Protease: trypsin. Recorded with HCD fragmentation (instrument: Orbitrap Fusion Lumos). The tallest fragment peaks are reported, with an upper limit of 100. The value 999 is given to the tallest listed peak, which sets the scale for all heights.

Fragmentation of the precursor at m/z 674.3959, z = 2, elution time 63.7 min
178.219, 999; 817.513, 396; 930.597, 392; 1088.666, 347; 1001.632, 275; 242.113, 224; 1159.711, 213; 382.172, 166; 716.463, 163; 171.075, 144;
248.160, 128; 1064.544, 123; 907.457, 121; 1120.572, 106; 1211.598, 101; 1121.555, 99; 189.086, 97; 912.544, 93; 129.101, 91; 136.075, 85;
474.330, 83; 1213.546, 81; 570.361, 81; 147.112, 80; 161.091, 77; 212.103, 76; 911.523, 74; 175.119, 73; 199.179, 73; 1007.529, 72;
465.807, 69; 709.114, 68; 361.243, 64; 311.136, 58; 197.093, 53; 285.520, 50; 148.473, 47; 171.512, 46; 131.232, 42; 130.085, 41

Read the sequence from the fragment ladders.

Taking the precursor at m/z 674.3959 with its charge of 2+, we get a neutral mass of 1346.777 Da.

y series (read from the C-terminus; start 19.018, water plus a proton):
y1 147.112: +128.094 = K
y2 248.160: +101.048 = T
y3 361.243: +113.083 = L/I
y4 474.330: +113.087 = L/I
y 716.463: +242.133 = possibly E + L/I, or K + N
y 817.513: +101.050 = T
y 930.597: +113.084 = L/I
y 1001.632: +71.035 = A
y 1088.666: +87.034 = S
y 1159.711: +71.045 = A
From the last y ion up to MH+: 188.07 = possibly G + M, or S + T

Partial sequence: (188.07 Da)ASALT(242.133 Da)LLTK. I and L are not distinguished.

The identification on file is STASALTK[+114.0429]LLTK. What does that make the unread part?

ST accounts for the 188.07 gap (calc. 188.080).
K[+114.0429] accounts for the 242.133 gap (calc. 242.138).
Its calculated mass is 1346.777 Da, and the precursor gives 1346.777.

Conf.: 99%
Assigned peaks: 129.10 y1-H2O, 130.09 y1-NH3, 147.11 y1, 161.09 a2, 171.08 b2-H2O, 189.09 b2, 242.11 b3-H2O, 248.16 y2, 361.24 y3, 474.33 y4, 570.36 int. LTK[+114.0429]L, 716.46 y5, 817.51 y6, 930.60 y7, 1001.63 y8, 1088.67 y9, 1159.71 y10